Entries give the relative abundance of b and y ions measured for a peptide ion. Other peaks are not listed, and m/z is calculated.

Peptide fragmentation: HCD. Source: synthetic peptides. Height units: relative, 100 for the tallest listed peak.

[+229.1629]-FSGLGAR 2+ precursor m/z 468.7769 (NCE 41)
175.119:100.00 y1, 246.156:4.00 y2, 303.178:20.00 y3, 377.239:17.00 b1, 416.262:4.00 y4,
464.271:10.00 b2, 473.283:9.00 y5, 521.292:56.01 b3, 560.315:18.99 y6, 634.376:23.00 b4,
691.398:40.99 b5

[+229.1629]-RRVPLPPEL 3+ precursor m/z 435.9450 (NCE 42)
132.102:29.00 y1, 271.690:11.00 b2++, 321.224:7.00 b3++, 358.197:4.00 y3, 369.750:31.01 b4++,
386.271:4.00 b1, 426.292:100.00 b5++, 455.250:3.00 y4, 474.819:14.00 b6++, 523.345:5.00 b7++,
542.372:2.00 b2, 587.867:4.00 b8++, 738.494:4.00 b4, 851.578:1.00 b5

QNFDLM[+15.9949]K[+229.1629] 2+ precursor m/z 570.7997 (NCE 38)
243.109:25.00 b2, 376.276:100.00 y1, 390.177:6.00 b3, 449.749:2.00 y5++, 505.204:2.00 b4,
523.311:54.00 y2, 636.395:24.00 y3, 751.422:22.00 y4, 898.491:9.00 y5, 1012.534:2.00 y6

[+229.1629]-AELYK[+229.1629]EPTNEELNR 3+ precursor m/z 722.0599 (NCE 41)
145.085:1.00 y2++, 175.119:68.02 y1, 289.162:11.00 y2, 301.207:40.99 b1, 402.246:60.99 y3,
430.250:100.00 b2, 531.289:31.01 y4, 532.331:34.01 b5++, 543.334:56.01 b3, 596.853:54.98 b6++,
645.379:5.00 b7++, 660.331:9.00 y5, 695.903:11.00 b8++, 706.397:31.01 b4, 729.891:6.00 y10++,
752.924:23.00 b9++, 774.374:9.00 y6, 811.423:6.00 y11++, 817.445:16.00 b10++, 867.965:11.00 y12++,
875.422:7.00 y7, 881.967:12.00 b11++, 932.486:3.00 y13++, 972.474:66.02 y8, 995.530:6.00 b13++,
1063.655:2.00 b5, 1101.517:13.00 y9, 1192.698:3.00 b6, 1458.775:2.00 y10, 1621.838:1.00 y11

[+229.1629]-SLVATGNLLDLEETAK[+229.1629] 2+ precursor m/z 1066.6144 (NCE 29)
317.202:21.00 b1, 376.276:41.99 y1, 430.286:45.00 b2, 447.313:27.00 y2, 529.355:100.00 b3,
548.361:34.01 y3, 600.392:62.01 b4, 677.403:30.00 y4, 701.440:48.00 b5, 758.461:14.00 b6,
806.446:29.00 y5, 872.504:29.00 b7, 919.530:79.00 y6, 985.588:39.99 b8, 1034.557:50.98 y7,
1098.672:35.01 b9, 1147.641:35.01 y8, 1213.699:71.00 b10, 1260.725:15.00 y9, 1326.783:15.00 b11,
1374.768:17.00 y10, 1431.789:43.99 y11, 1455.826:17.00 b12, 1532.837:41.99 y12, 1584.868:14.00 b13,
1603.874:60.01 y13, 1685.916:6.00 b14, 1702.943:20.00 y14, 1756.953:10.00 b15, 1816.026:11.00 y15

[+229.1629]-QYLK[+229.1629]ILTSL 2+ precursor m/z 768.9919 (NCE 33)
219.134:3.00 y2, 320.182:3.00 y3, 358.229:30.00 b1, 496.321:30.00 b4++, 521.292:12.00 b2,
552.863:58.98 b5++, 609.405:100.00 b6++, 634.376:11.00 b3, 659.929:83.01 b7++, 703.445:41.99 b8++,
903.608:12.00 y6, 991.634:4.00 b4, 1016.692:9.00 y7, 1104.718:3.00 b5, 1179.755:16.00 y8,
1217.802:2.00 b6

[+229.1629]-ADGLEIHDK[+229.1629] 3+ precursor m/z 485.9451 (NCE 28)
314.684:100.00 y3++, 371.226:36.84 y4++, 376.276:26.32 y1, 416.234:10.53 b2, 473.256:10.53 b3,
483.266:21.06 b7++, 491.303:73.68 y2, 520.801:10.53 y7++, 540.780:10.53 b8++, 586.340:15.78 b4,
628.362:31.57 y3, 715.382:57.91 b5, 828.466:26.32 b6

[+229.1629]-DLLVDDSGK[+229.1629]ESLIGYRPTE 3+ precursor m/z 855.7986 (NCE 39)
148.060:2.00 y1, 249.108:14.00 y2, 345.197:100.00 b1, 346.161:27.00 y3, 458.281:56.01 b2,
502.262:6.00 y4, 571.365:54.00 b3, 665.325:4.00 y5, 670.434:17.00 b4, 701.403:6.00 b9++,
722.347:15.00 y6, 761.427:3.00 y11++, 765.924:11.00 b10++, 785.461:24.00 b5, 789.938:2.00 y12++,
809.440:15.00 b11++, 833.454:29.00 y13++, 835.431:8.00 y7, 865.982:11.00 b12++, 890.968:13.00 y14++,
900.488:22.00 b6, 922.524:6.00 b13++, 948.481:10.00 y15++, 951.035:6.00 b14++, 987.520:3.00 b7,
998.015:5.00 y16++, 1032.567:2.00 b15++, 1035.547:14.00 y9, 1044.541:2.00 b8, 1054.557:3.00 y17++,
1111.099:6.00 y18++, 1164.589:6.00 y10

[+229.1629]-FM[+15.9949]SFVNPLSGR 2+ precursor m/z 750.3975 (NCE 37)
175.119:65.77 y1, 232.140:23.68 y2, 319.172:22.36 y3, 377.239:100.00 b1, 524.274:11.84 b2,
529.309:71.04 y5, 611.306:15.78 b3, 643.352:39.48 y6, 742.421:27.64 y7, 758.374:34.20 b4,
857.443:22.36 b5, 889.489:61.87 y8, 971.486:53.96 b6, 976.521:64.45 y9, 1123.556:6.58 y10,
1181.623:2.63 b8, 1325.676:2.63 b10